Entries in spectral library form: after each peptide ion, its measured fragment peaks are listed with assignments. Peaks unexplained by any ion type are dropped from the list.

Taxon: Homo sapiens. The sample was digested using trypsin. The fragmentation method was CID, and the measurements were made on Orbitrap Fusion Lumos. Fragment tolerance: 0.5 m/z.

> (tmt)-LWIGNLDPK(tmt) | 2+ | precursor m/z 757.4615
(343.23, 37) <b_1>;(376.29, 59) <y_1>;(473.32, 881) <y_2>;(474.29, 19) <y_2 iso1>;(529.30, 61) <b_2>;(588.34, 25) <y_3>;(642.43, 76) <b_3>;(699.47, 28) <b_4>;(813.52, 27) <b_5>;(872.54, 65) <y_6>;
(926.57, 45) <b_6>;(985.62, 37) <y_7>;(1024.67, 22) <b_7-NH3>;(1041.53, 1000) <b_7>;(1042.50, 51) <b_7 iso1>;(1171.67, 55) <y_8>
Confidence in the match: almost certain